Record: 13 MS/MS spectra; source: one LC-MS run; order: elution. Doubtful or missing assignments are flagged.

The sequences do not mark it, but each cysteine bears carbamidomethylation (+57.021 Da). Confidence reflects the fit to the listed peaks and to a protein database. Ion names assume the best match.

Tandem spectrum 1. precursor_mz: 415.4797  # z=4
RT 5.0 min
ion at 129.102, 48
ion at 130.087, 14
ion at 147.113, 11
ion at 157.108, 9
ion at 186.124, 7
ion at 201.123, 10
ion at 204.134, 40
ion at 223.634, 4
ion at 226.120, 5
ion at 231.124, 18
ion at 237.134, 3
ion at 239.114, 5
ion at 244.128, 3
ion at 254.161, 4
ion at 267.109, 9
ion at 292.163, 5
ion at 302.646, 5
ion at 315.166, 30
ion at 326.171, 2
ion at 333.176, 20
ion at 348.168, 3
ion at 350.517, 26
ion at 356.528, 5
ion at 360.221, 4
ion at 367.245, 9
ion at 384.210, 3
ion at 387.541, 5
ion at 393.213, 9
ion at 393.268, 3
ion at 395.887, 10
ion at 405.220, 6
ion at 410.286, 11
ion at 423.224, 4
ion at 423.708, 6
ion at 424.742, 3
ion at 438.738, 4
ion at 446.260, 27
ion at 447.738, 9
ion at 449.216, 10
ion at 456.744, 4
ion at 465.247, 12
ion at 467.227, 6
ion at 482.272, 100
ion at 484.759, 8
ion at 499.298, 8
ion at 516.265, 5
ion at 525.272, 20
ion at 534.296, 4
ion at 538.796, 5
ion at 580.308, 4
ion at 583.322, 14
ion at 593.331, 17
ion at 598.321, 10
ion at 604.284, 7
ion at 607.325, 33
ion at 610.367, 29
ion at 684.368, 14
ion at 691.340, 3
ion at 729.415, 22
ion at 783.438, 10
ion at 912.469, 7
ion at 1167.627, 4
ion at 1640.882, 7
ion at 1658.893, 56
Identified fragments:
y1 +K	147.113
y2 +G	204.134
y3 +E	333.176
y4 +I	446.260
y4 2+	223.634
y5 +H	583.322
y5 2+	292.163
y6 +T	684.368
y7 +V	783.438
y8 2+ +E	456.744
y9 2+ +H	525.272
y9 3+	350.517
y10 3+ +K	393.213
b2 +RP	254.161
b3 +L	367.245
b4 +D	482.272
b5 +K	610.367
b7 2+ +HE	438.738
b9 2+ +VT	538.796
b10 2+ +H	607.325
b10 3+	405.220
y1-H2O	129.102
y1-NH3	130.087
y2-H2O	186.124
y3-H2O	315.166
y8-H2O 2+	447.738
y9-H2O 2+	516.265
b2-NH3	237.134
b4-NH3	465.247
b6-H2O	729.415
b10-H2O 2+	598.321
prec	1658.893
internal VT	201.123
internal TH	239.114
internal DK	244.128
internal HE	267.109
internal PLD	326.171
internal HEVT	467.227
Proposed sequence: RPLDKHEVTHIEGK - 99%
Formula: C72H119N23O22
Matched intensity: 79%
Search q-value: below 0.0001
Taxon: Sordaria macrospora

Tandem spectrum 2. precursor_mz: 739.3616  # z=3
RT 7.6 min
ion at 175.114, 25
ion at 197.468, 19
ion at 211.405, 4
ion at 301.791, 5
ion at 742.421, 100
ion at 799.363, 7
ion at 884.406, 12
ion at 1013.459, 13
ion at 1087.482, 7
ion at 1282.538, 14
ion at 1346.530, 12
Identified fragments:
y6	742.421
b8	884.406
b9 +E	1013.459
b12 +M(ox)GE	1346.530
Proposed sequence: AVDDRTPEEM(ox)GEKPLKNDR - 60%

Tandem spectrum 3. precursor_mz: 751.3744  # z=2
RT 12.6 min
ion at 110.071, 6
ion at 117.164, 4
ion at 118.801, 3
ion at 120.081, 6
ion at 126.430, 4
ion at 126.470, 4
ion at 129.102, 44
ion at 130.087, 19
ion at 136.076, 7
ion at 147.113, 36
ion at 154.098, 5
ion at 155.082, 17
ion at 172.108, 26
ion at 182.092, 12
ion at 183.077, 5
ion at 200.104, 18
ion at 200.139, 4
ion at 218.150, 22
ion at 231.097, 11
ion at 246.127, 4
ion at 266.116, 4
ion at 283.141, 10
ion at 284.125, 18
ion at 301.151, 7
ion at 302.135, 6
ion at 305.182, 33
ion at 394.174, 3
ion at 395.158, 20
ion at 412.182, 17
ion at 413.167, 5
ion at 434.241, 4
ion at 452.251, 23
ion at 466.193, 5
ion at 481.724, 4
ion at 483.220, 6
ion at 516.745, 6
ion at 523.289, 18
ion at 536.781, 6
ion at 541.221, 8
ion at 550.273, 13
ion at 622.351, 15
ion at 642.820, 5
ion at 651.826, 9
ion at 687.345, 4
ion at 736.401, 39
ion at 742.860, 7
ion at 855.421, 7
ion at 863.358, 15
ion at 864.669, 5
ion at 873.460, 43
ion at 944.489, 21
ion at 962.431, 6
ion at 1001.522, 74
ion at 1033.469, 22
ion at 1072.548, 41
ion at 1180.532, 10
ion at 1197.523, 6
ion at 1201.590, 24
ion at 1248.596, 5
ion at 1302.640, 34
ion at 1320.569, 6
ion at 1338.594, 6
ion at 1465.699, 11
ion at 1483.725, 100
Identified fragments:
y1 +K	147.113
y2 +A	218.150
y3 +S	305.182
y4 +F	452.251
y5 +A	523.289
y6 +V	622.351
y7 +N	736.401
y8 +H	873.460
y9 +A	944.489
y10 +G	1001.522
y11 +A	1072.548
y11 2+	536.781
y12 +E	1201.590
y13 +T	1302.640
y13 2+	651.826
y14 2+ +A	687.345
b2 +QA	200.104
b3 +T	301.151
y1-H2O	129.102
y1-NH3	130.087
y2-H2O	200.139
y4-H2O	434.241
y13-H2O 2+	642.820
b2-H2O	182.092
b2-NH3	183.077
b3-H2O	283.141
b3-NH3	284.125
b4-H2O	412.182
b4-NH3	413.167
b5-H2O	483.220
b6-NH3	541.221
b9-NH3	863.358
b10-NH3	962.431
b10-NH3 2+	481.724
b11-NH3	1033.469
b11-H2O 2+	516.745
b12-NH3	1180.532
a2	172.108
prec-NH3 2+	742.860
internal TE	231.097
internal ATE	302.135
Imm-H	110.071
Imm-F	120.081
Proposed sequence: QATEAGAHNVAFSAK - 99%
Formula: C64H100N20O22
Matched intensity: 76%
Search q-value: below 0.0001
Taxon: Sordaria macrospora

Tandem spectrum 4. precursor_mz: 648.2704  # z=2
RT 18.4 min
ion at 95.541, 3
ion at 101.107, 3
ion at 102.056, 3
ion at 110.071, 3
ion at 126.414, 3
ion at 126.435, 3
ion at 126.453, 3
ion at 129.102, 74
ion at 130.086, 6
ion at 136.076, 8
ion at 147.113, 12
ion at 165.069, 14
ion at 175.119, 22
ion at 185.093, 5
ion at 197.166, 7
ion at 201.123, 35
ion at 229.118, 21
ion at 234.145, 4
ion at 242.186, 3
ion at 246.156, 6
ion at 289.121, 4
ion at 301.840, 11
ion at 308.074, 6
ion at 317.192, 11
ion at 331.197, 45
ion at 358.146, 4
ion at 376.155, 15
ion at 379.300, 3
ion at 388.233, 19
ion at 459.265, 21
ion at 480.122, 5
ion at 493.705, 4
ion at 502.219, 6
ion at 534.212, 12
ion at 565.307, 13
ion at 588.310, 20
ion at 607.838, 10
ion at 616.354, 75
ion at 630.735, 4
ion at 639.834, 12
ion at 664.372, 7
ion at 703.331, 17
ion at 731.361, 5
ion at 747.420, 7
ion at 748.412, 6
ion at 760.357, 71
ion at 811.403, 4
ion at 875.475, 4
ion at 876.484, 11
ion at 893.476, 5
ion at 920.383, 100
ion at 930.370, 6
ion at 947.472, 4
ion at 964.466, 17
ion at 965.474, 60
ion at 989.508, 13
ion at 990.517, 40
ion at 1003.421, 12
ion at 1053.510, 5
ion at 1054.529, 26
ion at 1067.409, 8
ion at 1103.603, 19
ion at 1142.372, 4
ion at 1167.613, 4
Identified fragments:
y1 +R	175.119
y2 +A	246.156
y3 +A	317.192
y4 +A	388.233
y5 +A	459.265
y6 +E	588.310
y7 +D	703.331
y8 +G	760.357
y9 +C	920.383
y10 +M(ox)	1067.409
y10 2+	534.212
b2 +DI	229.118
b3 +M(ox)	376.155
y10-CH4SO	1003.421
y10-CH4SO 2+	502.219
b3-H2O	358.146
a2	201.123
internal M(ox)CGD	480.122
Imm-E	102.056
Proposed sequence: DIM(ox)CGDEAAAAR - 99%
Formula: C49H82N16O21S2
Matched intensity: 41%
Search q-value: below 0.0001
Taxon: Sordaria macrospora

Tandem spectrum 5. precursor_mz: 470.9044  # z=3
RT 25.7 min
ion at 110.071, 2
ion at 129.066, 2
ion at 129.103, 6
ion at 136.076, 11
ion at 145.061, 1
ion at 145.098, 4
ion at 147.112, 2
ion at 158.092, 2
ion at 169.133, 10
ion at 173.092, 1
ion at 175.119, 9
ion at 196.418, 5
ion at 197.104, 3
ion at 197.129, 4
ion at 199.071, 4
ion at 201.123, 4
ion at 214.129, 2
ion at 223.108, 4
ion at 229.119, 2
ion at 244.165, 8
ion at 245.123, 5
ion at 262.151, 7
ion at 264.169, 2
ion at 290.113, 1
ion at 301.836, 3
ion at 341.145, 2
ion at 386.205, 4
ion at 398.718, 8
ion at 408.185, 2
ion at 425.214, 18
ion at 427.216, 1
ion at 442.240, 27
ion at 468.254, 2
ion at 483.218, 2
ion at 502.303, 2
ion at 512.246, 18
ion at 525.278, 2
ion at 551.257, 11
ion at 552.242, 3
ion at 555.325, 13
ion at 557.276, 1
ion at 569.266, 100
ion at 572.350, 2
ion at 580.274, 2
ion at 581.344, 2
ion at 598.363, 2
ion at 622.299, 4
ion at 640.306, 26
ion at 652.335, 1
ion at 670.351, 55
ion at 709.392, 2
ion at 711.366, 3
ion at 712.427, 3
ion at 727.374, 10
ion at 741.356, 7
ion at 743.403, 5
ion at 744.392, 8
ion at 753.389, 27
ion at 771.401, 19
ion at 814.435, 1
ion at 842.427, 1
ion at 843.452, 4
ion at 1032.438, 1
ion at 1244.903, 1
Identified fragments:
y1 +R	175.119
y2 +S	262.151
y3 +Y	425.214
y4 +S	512.246
y5 +G	569.266
y6 +A	640.306
y7 +T	741.356
b2 +GR	214.129
b4 +LD	442.240
b5 +L	555.325
b6 +D	670.351
b7 +T	771.401
b7 2+	386.205
y1-NH3	158.092
y2-NH3	245.123
y3-NH3	408.185
y5-H2O	551.257
y5-NH3	552.242
y6-H2O	622.299
b2-NH3	197.104
b6-H2O	652.335
b7-H2O	753.389
a7	743.403
internal AG	129.066
internal GS	145.061
internal TA-CO	145.098
internal TA	173.092
internal LD-CO	201.123
internal LD	229.119
Imm-Y	136.076
Proposed sequence: GRLDLDTAGSYSR - 99%
Formula: C58H95N19O22
Matched intensity: 78%
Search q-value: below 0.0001
Taxon: Sordaria macrospora

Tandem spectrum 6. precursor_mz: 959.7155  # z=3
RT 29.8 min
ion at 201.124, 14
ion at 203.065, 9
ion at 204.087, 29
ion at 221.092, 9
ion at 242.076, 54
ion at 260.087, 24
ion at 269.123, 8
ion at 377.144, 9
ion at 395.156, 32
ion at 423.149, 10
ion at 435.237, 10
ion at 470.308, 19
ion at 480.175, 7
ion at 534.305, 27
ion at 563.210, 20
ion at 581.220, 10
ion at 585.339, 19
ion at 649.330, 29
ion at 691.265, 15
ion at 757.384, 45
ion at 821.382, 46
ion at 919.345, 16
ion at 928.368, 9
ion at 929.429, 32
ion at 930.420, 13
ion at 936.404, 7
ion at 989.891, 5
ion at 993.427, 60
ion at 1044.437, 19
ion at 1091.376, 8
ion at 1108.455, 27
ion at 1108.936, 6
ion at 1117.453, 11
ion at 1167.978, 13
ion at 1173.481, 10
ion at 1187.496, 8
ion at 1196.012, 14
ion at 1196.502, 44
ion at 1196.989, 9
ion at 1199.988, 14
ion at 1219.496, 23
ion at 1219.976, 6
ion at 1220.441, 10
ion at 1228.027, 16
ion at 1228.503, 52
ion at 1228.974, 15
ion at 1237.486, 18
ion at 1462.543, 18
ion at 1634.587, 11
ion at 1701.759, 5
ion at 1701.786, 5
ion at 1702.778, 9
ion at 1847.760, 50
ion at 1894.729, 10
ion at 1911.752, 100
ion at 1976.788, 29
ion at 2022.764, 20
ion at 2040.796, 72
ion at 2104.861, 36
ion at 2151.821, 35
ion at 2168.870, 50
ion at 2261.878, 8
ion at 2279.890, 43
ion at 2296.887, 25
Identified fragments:
y3 +LM(ox)R	435.237
y4 +V	534.305
y5 +D	649.330
y7 +GD	821.382
y8 +D	936.404
y9 +G	993.427
y10 +D	1108.455
y11 +E	1237.486
y18	1911.752
y19 +E	2040.796
y20 +Q	2168.870
b2 +DS	203.065
b3 +G	260.087
b4 +Y	423.149
b5 +G	480.175
b6 +T	581.220
y4-CH4SO	470.308
y7-CH4SO	757.384
y9-CH4SO	929.429
y11-H2O	1219.496
y18-CH4SO	1847.760
y18-NH3	1894.729
y19-CH4SO	1976.788
y19-H2O	2022.764
y20-CH4SO	2104.861
y20-NH3	2151.821
y21-NH3	2279.890
b3-H2O	242.076
b6-H2O	563.210
b7-H2O	691.265
a4	395.156
internal GY	221.092
Proposed sequence: DSGYGTQQEGGSSRDDEDGDGDDVLM(ox)R - 99%
Formula: C110H169N35O54S
Matched intensity: 68%
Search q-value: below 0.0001
Taxon: Sordaria macrospora

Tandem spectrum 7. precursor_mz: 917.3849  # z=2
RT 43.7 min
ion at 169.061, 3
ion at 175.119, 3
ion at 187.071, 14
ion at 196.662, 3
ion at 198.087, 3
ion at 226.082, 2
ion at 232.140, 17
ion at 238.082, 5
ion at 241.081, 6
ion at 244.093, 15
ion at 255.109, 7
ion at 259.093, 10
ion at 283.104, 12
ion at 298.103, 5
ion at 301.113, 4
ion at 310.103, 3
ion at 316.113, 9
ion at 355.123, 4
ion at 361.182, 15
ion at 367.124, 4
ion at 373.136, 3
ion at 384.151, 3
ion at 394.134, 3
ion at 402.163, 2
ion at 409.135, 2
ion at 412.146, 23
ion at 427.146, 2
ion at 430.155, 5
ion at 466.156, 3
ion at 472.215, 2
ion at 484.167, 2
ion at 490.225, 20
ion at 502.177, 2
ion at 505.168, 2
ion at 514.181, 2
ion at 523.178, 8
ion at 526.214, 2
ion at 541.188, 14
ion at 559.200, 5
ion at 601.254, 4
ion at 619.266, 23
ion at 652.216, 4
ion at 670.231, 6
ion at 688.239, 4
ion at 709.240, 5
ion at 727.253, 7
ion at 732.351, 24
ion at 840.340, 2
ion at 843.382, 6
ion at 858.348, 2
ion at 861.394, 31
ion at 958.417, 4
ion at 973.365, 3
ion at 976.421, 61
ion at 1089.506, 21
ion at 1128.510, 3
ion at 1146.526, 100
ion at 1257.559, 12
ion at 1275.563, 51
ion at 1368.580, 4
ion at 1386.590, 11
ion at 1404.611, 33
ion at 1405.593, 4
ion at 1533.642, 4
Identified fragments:
y1 +R	175.119
y2 +G	232.140
y3 +E	361.182
y4 +E	490.225
y5 +E	619.266
y6 +L	732.351
y7 +E	861.394
y8 +D	976.421
y9 +L	1089.506
y10 +G	1146.526
y11 +E	1275.563
y12 +E	1404.611
y13 +E	1533.642
b2 +EG	187.071
b3 +G	244.093
b4 +G	301.113
b5 +E	430.155
b6 +E	559.200
b7 +E	688.239
b9 +GL	858.348
b10 +D	973.365
y4-H2O	472.215
y5-H2O	601.254
y7-H2O	843.382
y8-H2O	958.417
y10-H2O	1128.510
y11-H2O	1257.559
y12-H2O	1386.590
b2-H2O	169.061
b3-H2O	226.082
b4-H2O	283.104
b5-H2O	412.146
b6-H2O	541.188
b7-H2O	670.231
b8-H2O	727.253
b9-H2O	840.340
a5	402.163
internal EE-H2O	241.081
internal EE	259.093
internal GEE-H2O	298.103
internal GEE	316.113
internal GGEE	373.136
Proposed sequence: EGGGEEEGLDELEEEGR - 99%
Formula: C72H112N20O36
Matched intensity: 89%
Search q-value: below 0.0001
Taxon: Sordaria macrospora

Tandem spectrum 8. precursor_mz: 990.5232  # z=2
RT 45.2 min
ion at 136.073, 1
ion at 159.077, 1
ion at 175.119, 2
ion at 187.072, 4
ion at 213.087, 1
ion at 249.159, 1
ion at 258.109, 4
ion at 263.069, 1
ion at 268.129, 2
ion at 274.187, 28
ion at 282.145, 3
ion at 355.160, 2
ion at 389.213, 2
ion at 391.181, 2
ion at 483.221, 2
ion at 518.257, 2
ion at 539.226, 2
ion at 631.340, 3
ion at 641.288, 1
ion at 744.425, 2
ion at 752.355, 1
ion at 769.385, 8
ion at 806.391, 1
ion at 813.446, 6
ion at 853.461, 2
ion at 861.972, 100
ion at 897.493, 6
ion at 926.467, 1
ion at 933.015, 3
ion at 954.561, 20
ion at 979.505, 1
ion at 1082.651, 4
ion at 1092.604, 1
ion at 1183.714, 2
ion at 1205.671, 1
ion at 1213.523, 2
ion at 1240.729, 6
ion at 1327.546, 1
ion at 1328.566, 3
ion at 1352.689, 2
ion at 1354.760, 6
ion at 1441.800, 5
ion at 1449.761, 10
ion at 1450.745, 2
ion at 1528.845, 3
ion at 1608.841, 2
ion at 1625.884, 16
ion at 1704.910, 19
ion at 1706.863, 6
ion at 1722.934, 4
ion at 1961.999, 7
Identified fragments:
y1 +R	175.119
y2 +V	274.187
y3 +D	389.213
y4 +E	518.257
y5 +I	631.340
y6 +L	744.425
y8 +PI	954.561
y9 +K	1082.651
y10 +T	1183.714
y11 +G	1240.729
y12 +N	1354.760
y13 +S	1441.800
y14 +S	1528.845
y15 +P	1625.884
y15 2+	813.446
y16 +P	1722.934
y16 2+	861.972
y17 2+ +A	897.493
y18 2+ +A	933.015
b2 +DA	187.072
b3 +A	258.109
b4 +P	355.160
b17	1706.863
y16-NH3 2+	853.461
a2	159.077
internal PPS	282.145
internal PPSSN	483.221
Proposed sequence: DAAPPSSNGTKPILIEDVR - 99%
Formula: C85H142N24O30
Matched intensity: 77%
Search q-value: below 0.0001
Taxon: Sordaria macrospora

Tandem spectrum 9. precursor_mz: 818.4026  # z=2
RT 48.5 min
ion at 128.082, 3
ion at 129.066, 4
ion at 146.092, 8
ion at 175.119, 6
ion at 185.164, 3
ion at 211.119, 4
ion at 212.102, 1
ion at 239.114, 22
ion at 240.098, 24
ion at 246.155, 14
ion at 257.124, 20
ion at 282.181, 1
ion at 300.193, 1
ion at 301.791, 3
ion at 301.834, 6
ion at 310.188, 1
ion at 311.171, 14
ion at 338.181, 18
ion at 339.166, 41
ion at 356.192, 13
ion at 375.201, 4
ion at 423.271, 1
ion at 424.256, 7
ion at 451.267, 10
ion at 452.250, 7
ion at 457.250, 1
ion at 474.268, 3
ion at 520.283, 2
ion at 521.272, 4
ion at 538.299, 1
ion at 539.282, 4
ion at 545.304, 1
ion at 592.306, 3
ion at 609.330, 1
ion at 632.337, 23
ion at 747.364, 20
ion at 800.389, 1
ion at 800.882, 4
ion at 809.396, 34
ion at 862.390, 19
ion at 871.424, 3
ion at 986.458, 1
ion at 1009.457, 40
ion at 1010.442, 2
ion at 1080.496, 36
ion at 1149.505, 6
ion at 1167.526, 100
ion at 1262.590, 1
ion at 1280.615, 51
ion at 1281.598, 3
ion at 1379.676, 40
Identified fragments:
y1 +R	175.119
y2 +A	246.155
y3 +E	375.201
y4 +V	474.268
y5 +A	545.304
y6 +S	632.337
y7 +D	747.364
y8 +D	862.390
y9 +F	1009.457
y10 +A	1080.496
y11 +S	1167.526
y12 +I	1280.615
y13 +V	1379.676
b2 +QQ	257.124
b3 +V	356.192
y12-H2O	1262.590
b2-H2O	239.114
b2-NH3	240.098
b3-H2O	338.181
b3-NH3	339.166
b4-H2O	451.267
b4-NH3	452.250
b5-H2O	538.299
b5-NH3	539.282
b6-H2O	609.330
b8-H2O	871.424
b9-H2O	986.458
prec-H2O 2+	809.396
internal VIS-H2O	282.181
internal VIS	300.193
Proposed sequence: QQVISAFDDSAVEAR - 99%
Formula: C69H110N20O26
Matched intensity: 87%
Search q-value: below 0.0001
Taxon: Sordaria macrospora

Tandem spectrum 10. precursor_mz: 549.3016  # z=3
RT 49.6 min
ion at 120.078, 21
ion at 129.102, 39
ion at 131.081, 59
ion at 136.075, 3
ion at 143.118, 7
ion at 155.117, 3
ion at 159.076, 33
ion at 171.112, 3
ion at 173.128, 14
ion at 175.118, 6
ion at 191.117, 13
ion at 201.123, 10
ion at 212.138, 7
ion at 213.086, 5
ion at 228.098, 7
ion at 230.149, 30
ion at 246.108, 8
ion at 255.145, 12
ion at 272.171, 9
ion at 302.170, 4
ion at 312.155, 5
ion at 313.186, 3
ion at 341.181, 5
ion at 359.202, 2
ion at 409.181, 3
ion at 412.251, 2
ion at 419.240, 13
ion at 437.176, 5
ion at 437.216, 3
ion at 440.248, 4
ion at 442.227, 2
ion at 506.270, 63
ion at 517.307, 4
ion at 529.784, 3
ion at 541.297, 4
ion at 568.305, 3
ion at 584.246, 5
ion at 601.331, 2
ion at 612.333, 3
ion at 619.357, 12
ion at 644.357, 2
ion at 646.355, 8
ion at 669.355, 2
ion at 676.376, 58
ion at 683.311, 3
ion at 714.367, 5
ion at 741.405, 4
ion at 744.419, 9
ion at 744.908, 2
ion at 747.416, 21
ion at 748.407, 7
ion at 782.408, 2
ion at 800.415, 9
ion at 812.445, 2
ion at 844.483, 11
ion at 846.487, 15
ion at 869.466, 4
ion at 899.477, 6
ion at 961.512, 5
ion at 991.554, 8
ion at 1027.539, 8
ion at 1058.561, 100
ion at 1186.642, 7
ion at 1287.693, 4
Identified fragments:
y1 +R	175.118
y2 +P	272.171
y3 +F	419.240
y4 +S	506.270
y5 +L	619.357
y6 +G	676.376
y7 +A	747.416
y8 +V	846.487
y9 +D	961.512
y10 +P	1058.561
y10 2+	529.784
y11 +K	1186.642
y12 +T	1287.693
y12 2+	644.357
y14 2+ +SI	744.419
b2 +SA	159.076
b3 +S	246.108
b8	800.415
b9 +V	899.477
b11 +AG	1027.539
y2-NH3	255.145
b3-H2O	228.098
b4-H2O	341.181
b5-H2O	442.227
b8-H2O	782.408
a2	131.081
internal VA-CO	143.118
internal VA	171.112
internal SI-CO	173.128
internal SI	201.123
internal TK-H2O	212.138
internal PD	213.086
internal TK	230.149
internal SIT	302.170
internal PDV	312.155
internal KPDV	440.248
Proposed sequence: SASITKPDVAGLSFPR - 99%
Formula: C73H120N20O23
Matched intensity: 77%
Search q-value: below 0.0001
Taxon: Sordaria macrospora

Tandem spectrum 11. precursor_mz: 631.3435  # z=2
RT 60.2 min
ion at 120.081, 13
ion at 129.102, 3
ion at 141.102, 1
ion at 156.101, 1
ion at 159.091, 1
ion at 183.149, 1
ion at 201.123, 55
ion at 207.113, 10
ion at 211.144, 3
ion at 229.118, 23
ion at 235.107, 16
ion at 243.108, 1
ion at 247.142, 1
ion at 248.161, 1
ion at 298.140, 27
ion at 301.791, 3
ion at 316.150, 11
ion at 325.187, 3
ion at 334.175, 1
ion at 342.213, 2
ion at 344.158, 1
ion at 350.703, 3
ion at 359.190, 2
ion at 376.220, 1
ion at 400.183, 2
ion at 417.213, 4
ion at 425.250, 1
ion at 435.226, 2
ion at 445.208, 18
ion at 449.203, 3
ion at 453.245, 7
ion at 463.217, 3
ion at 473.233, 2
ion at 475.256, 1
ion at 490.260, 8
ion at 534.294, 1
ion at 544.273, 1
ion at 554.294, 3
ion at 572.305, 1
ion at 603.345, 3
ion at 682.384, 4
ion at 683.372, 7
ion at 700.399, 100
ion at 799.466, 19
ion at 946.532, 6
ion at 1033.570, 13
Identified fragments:
y2 +TK	248.161
y3 +Q	376.220
y4 +N	490.260
y5 +L	603.345
y6 +P	700.399
y6 2+	350.703
y7 +V	799.466
y8 +F	946.532
y9 +S	1033.570
b2 +DI	229.118
b3 +S	316.150
b4 +F	463.217
y1-H2O	129.102
y3-NH3	359.190
y4-NH3	473.233
y6-H2O	682.384
y6-NH3	683.372
b3-H2O	298.140
b4-H2O	445.208
b5-H2O	544.273
a2	201.123
a4	435.226
internal PL-CO	183.149
internal SF-CO	207.113
internal PL	211.144
internal SF	235.107
internal NQ	243.108
internal FV	247.142
internal PLN	325.187
internal SFV	334.175
internal NQT	344.158
internal PLNQ	453.245
internal PLNQT	554.294
Imm-F	120.081
Proposed sequence: DISFVPLNQTK - 99%
Formula: C57H92N14O18
Matched intensity: 95%
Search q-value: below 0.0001
Taxon: Sordaria macrospora

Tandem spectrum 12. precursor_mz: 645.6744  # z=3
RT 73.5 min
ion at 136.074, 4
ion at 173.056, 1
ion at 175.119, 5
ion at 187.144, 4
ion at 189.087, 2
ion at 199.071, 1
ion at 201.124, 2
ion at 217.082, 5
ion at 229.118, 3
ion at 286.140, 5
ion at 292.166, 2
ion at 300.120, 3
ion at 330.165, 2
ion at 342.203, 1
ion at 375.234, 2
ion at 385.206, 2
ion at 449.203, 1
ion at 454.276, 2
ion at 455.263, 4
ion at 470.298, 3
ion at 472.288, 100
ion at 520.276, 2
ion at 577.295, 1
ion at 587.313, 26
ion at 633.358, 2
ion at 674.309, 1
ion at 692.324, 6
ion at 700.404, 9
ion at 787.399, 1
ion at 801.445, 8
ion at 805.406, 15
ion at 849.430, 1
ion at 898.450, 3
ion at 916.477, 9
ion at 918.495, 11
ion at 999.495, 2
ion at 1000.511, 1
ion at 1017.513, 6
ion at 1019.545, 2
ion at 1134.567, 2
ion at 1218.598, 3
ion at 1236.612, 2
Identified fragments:
y1 +R	175.119
y3 +SI	375.234
y4 +P	472.288
y5 +D	587.313
y6 +I	700.404
y7 +T	801.445
y8 +D	916.477
y9 +T	1017.513
b2 +GD	173.056
b3 +I	286.140
b4 +Y	449.203
b5 +K	577.295
b6 +D	692.324
b7 +L	805.406
b8 +L	918.495
b9 +T	1019.545
b10 +D	1134.567
y4-H2O	454.276
y4-NH3	455.263
y8-H2O	898.450
y9-H2O	999.495
b6-H2O	674.309
b7-H2O	787.399
b11-NH3	1218.598
internal TD-CO	189.087
internal TD-H2O	199.071
internal SI	201.124
internal TD	217.082
internal DI	229.118
internal YK	292.166
internal DPS	300.120
internal LTD	330.165
internal DLL	342.203
internal KDLL	470.298
internal DIYK	520.276
Imm-Y	136.074
Proposed sequence: GDIYKDLLTDTIDPSIR - 99%
Formula: C85H139N21O30
Matched intensity: 95%
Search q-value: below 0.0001
Taxon: Sordaria macrospora

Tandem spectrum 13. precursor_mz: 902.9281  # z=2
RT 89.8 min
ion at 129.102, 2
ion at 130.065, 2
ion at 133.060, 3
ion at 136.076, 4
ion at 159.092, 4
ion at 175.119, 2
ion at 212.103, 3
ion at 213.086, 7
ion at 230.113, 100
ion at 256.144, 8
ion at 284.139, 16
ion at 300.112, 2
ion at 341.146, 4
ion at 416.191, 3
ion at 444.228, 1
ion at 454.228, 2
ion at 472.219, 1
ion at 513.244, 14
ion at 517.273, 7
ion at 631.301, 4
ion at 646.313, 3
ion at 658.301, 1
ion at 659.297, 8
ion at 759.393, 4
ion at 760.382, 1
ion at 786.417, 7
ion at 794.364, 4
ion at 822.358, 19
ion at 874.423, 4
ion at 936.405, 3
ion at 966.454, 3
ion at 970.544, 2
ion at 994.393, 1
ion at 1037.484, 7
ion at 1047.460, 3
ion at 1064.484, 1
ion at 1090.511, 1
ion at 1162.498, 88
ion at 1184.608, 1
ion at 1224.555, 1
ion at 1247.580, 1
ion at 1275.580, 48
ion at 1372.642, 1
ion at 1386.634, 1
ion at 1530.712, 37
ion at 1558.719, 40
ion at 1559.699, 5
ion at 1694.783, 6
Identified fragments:
y1 +N	133.060
y2 +P	230.113
y3 +W	416.191
y4 +P	513.244
y2-H2O	212.103
y2-NH3	213.086
b2-NH3	300.112
b5-NH3	659.297
b6-NH3	822.358
b8-NH3	1047.460
b9-NH3	1162.498
b10-NH3	1275.580
b11-NH3	1372.642
b12-NH3	1558.719
internal PW-CO	256.144
internal PW	284.139
internal PQD	341.146
internal PQDI	454.228
Imm-Y	136.076
Imm-W	159.092
Proposed sequence: CRPYVYPQDIPWPN - 90%
Formula: C84H117N21O22S
Matched intensity: 77%
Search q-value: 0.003
Taxon: Sordaria macrospora

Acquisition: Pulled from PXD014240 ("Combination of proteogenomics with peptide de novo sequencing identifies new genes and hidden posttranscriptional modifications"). Sample source (organism): Sordaria macrospora. Conditions of this sample: strain: R19027 (wild type); genotype: wild type; genome: PRJNA391581; material: mycelium; time: 7 days; medium: BMM liquid medium; method: trypsin digestion, pH 8. Proteolysis was carried out with trypsin.